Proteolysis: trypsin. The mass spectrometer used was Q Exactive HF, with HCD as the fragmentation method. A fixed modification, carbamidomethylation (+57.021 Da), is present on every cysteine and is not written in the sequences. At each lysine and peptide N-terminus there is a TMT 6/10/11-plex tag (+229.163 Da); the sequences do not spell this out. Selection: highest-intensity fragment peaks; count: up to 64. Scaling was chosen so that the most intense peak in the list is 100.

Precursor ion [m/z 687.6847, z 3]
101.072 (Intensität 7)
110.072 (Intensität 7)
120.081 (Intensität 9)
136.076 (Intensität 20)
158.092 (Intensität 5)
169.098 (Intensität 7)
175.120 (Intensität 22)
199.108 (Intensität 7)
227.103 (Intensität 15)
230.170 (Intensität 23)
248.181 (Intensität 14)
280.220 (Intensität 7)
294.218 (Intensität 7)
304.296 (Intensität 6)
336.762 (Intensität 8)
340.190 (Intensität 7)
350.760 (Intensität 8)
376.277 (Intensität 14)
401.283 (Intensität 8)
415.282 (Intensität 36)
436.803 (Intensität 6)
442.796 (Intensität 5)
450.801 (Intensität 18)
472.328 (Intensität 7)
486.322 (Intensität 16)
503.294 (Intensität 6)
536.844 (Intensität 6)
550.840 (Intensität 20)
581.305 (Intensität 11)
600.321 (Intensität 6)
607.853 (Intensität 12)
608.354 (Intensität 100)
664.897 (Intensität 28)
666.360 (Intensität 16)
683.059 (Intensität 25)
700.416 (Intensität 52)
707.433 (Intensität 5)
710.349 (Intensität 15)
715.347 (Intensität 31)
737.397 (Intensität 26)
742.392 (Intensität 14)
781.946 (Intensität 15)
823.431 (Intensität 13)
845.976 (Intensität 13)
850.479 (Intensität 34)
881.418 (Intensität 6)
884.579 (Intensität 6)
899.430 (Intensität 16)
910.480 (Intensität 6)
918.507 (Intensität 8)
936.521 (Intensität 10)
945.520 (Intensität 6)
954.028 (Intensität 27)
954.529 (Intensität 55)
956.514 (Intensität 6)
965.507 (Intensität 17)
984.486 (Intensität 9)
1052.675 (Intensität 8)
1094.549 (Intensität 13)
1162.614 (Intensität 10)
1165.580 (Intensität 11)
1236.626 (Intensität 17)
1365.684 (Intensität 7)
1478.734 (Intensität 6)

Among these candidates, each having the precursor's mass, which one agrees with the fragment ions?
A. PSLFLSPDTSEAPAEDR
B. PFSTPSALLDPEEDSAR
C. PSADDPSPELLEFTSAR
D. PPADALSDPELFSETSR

Select C (PSADDPSPELLEFTSAR).

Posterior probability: 99%
Interpreted peaks: 120.081: immonium F, 158.092: y(1)-NH3, 175.120: y(1), 230.170: intact tag, 581.305: y(5), 600.321: b(4), 710.349: y(6), 715.347: b(5), 823.431: y(7), 881.418: b(7)-H2O, 899.430: b(7), 918.507: y(8)-H2O, 936.521: y(8), 1162.614: y(10)